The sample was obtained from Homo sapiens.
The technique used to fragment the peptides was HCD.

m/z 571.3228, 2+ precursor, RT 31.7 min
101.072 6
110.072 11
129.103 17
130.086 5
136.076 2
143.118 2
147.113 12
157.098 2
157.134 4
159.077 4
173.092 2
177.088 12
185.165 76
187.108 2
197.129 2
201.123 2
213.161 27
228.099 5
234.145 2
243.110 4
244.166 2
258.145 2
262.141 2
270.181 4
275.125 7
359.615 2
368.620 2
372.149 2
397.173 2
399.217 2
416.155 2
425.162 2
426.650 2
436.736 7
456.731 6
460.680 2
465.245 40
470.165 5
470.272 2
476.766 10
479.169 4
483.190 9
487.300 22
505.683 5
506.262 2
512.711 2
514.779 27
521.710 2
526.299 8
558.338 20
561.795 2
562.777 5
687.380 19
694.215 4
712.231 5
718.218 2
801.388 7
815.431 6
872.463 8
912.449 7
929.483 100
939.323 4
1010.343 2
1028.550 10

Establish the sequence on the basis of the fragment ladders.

The precursor is at m/z 571.3228, its charge is 2+, and its neutral mass is 1140.631 Da.

y ions: C-terminus first, starting mass water plus a proton (19.018):
y1 147.113: +128.095 = K
y2 234.145: +87.032 = S
y4 487.300: +253.155 = a gap consistent with P + R
y5 558.338: +71.038 = A
y6 687.380: +129.042 = E
y8 872.463: +185.083 = a gap consistent with A + N, or G + Q
y9 929.483: +57.020 = G
y10 1028.550: +99.067 = V
Remainder from the last y ion to MH+: 113.09 = L/I

b ladder from the N-terminus, baseline proton = 1.007:
b2 213.161: +212.154 = a gap consistent with L/I + V
b3 270.181: +57.020 = G

From these steps alone: LVG(185.083 Da)EA(253.155 Da)SK. L stands for leucine or isoleucine, which have the same mass.

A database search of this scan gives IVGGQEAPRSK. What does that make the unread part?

185.083 = GQ (calculated 185.080)
253.155 = PR (calculated 253.154)
The whole peptide comes to 1140.625 Da, against 1140.631 measured.

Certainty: confident
Ions assigned: 101.072 is imm. Q | 129.103 is y1-18 | 130.086 is y1-17 | 147.113 is y1 | 157.098 is internal VG | 185.165 is a2 | 213.161 is b2 | 234.145 is y2 | 243.110 is internal GGQ | 270.181 is b3 | 372.149 is internal GGQE | 399.217 is y7-18^2+ | 436.736 is y8^2+ | 456.731 is y9-17^2+ | 465.245 is y9^2+ | 470.272 is y4-17 | 487.300 is y4 | 506.262 is y10-17^2+ | 514.779 is y10^2+ | 558.338 is y5 | 687.380 is y6 | 872.463 is y8 | 912.449 is y9-17 | 929.483 is y9 | 1028.550 is y10